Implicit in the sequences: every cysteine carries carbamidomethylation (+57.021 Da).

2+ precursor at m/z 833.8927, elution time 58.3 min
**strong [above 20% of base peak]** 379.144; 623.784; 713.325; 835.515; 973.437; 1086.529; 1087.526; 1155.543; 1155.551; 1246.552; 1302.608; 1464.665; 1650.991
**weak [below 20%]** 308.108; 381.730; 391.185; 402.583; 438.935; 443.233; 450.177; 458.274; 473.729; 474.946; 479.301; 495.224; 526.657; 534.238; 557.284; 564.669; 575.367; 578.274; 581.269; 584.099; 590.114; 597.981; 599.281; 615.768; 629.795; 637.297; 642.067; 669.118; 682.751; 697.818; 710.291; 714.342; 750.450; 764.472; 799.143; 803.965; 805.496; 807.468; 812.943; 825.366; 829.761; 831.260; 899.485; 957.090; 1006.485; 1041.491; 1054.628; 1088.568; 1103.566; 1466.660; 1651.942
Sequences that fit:
- FPDPAANPYLCFAAL - 0.75
Precursor neutral mass: 1665.771 Da
Annotated peaks:
m/z 581.269: y5
m/z 599.281: b6
m/z 713.325: b7
m/z 973.437: b9
m/z 1086.529: b10
m/z 1246.552: b11
m/z 1464.665: b13
m/z 379.144: internal CFA
m/z 450.177: internal CFAA
m/z 534.238: internal PYLC
m/z 1087.526: b10 M+1

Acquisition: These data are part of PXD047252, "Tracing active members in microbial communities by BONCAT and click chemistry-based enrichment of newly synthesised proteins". Species in the dataset: Saccharomyces cerevisiae and Escherichia coli str. K-12 substr. W3110. Sample conditions: extract: newly synthesised protein eluate (amino acid-blocked streptavidin beads). Enzymatic digestion was performed using trypsin. Spectrometer: Bruker Daltonics timsTOF series.